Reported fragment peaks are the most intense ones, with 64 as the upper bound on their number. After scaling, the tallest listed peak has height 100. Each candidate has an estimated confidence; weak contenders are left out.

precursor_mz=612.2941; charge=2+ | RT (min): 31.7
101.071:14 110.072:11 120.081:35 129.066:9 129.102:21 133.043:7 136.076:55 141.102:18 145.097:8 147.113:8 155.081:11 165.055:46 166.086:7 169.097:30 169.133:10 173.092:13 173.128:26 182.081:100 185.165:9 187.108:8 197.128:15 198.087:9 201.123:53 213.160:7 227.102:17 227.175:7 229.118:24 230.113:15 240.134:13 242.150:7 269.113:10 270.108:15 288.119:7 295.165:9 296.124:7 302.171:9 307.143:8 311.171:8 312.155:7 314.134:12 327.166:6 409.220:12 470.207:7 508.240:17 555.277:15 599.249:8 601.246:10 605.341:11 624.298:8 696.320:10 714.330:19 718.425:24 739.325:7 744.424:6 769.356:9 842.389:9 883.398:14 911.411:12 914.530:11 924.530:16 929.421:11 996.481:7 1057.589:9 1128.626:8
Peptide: ATDPESLQSIY
Est. probability: 99%
Mods: none; Calculated mass: 1222.5717 Da; Error: +1.6 ppm; Share of listed intensity explained: 35%; Backbone bonds with an ion: 7 of 10; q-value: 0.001; Peptide ends: one end was not made by the enzyme
Peak annotations:
| m/z | ion |
|---|---|
| 182.081 | y1 |
| 136.076 | Imm-Y |
| 714.330 | b7 |
| 270.108 | b3-H2O |
| 555.277 | internal-PESLQ |
| 101.071 | Imm-Q |
| 173.092 | b2 |
| 911.411 | b9-H2O |
| 314.134 | internal-TDP |
| 929.421 | b9 |
| 155.081 | b2-H2O |
| 696.320 | b7-H2O |
| 601.246 | b6 |
| 295.165 | y2 |
| 842.389 | b8 |
| 145.097 | a2 |
| 296.124 | internal-TDP-H2O |
| 288.119 | b3 |

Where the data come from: The sample is from Legionella pneumophila. Protease for the digest: trypsin. Peptides were fragmented with HCD and the spectra were recorded on Q Exactive.